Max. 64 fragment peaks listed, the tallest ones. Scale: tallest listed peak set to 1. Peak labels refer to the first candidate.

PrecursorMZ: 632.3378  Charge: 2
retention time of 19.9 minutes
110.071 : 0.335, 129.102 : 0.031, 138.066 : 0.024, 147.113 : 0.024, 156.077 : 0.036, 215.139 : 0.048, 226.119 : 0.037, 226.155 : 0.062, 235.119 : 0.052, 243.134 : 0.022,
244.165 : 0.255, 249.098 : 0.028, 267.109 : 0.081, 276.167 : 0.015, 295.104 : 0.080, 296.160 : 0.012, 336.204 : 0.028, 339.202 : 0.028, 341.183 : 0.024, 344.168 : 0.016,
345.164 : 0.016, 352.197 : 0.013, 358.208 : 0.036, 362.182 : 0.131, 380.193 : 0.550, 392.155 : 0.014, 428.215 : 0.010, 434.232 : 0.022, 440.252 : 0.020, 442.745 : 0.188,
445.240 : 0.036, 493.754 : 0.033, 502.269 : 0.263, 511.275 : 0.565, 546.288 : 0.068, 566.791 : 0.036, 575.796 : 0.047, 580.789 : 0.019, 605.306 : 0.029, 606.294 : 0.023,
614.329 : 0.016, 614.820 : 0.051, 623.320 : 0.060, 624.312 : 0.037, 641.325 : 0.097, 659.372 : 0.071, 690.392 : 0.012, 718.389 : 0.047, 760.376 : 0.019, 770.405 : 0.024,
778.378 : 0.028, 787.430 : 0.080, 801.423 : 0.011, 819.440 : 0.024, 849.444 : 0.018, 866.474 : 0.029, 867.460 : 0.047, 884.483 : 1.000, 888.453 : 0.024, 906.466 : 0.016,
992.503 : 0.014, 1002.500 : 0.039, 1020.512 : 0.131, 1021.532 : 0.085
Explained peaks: 147.11: y1 +K | 244.17: y2 +P | 358.21: y3 +N | 445.24: y4 +S | 546.29: y5 +T | 659.37: y6 +L | 787.43: y7 +Q | 884.48: y8 +P | 442.75: y8(2+) | 511.28: y9(2+) +H | 575.80: y10(2+) +E | 243.13: b2 +LE | 380.19: b3 +H | 605.31: b5 +PQ | 718.39: b6 +L | 819.44: b7 +T | 906.47: b8 +S | 1020.51: b9 +N | 129.10: y1-H2O | 226.16: y2-H2O | 341.18: y3-NH3 | 428.22: y4-NH3 | 770.41: y7-NH3 | 866.47: y8-H2O | 867.46: y8-NH3 | 434.23: y8-NH3(2+) | 502.27: y9-H2O(2+) | 566.79: y10-H2O(2+) | 362.18: b3-H2O | 801.42: b7-H2O | 888.45: b8-H2O | 1002.50: b9-H2O | 215.14: a2 | 352.20: a3 | 690.39: a6 | 226.12: PQ internal | 235.12: HP internal | 249.10: EH-H2O internal | 267.11: EH internal | 339.20: PQL internal | 440.25: PQLT internal | 641.33: PQLTSN internal | 110.07: imm(H)
First choice: LEHPQLTSNPK
Estimated probability: 99%
Elemental formula: C55H90N16O18 | Precursor neutral mass: 1262.661 Da | Residues whose order the peaks leave open: none

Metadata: Conditions of this sample: run type: standard. MS/MS fragmentation: HCD. Origin: chemical peptide synthesis.